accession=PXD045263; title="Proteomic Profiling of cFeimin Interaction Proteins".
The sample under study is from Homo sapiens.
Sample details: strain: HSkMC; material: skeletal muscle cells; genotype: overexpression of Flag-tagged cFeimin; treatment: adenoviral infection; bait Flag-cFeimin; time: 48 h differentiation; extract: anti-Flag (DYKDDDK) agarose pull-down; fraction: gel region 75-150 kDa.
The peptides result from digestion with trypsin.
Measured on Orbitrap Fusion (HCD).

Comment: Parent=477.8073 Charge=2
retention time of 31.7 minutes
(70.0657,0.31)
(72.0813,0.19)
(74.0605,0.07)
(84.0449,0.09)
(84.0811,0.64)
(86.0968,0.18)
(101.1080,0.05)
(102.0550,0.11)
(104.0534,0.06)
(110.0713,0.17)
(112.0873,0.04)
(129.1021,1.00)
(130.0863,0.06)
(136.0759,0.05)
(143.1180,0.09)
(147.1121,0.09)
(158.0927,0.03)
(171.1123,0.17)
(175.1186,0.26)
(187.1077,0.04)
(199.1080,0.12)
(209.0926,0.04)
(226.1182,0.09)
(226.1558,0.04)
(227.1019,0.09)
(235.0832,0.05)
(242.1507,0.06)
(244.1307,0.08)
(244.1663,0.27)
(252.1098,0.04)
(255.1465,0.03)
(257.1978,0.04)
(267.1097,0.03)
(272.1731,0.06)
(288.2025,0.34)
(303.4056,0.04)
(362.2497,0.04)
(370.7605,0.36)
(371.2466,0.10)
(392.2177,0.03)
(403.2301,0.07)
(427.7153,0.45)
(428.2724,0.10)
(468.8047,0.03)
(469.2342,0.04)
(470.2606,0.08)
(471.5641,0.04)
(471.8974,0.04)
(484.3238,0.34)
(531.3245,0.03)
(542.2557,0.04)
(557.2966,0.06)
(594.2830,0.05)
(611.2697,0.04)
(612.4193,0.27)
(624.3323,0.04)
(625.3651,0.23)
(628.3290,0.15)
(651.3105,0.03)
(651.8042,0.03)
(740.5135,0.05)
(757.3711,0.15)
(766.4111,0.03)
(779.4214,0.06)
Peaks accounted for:
175.1186: y1
272.1731: y2
484.3238: y4
612.4193: y5
740.5135: y6
370.7605: y6++
428.2724: y7++
158.0927: y1-NH3
255.1465: y2-NH3
362.2497: y6-NH3++
187.1077: a2
468.8047: precursor-H2O++
70.0657: imm. P
72.0813: imm. V
84.0811: imm. K-NH3
86.0968: imm. L/I
101.1080: imm. K
112.0873: imm. R-NH3
Sequences that fit:
* VDKKIVPR (0.99)
Modifications: none; Chemical formula: C43H79N13O11; Share of listed intensity explained: 37%; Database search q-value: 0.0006; Observed mass: 953.600 Da
Further peaks fit a co-eluting peptide: TPEASPEPK/2 at m/z 478.24, with y1 147.1121, b2 199.1080, y2 244.1663, y4 470.2606, y5 557.2966, y6 628.3290, y7 757.3711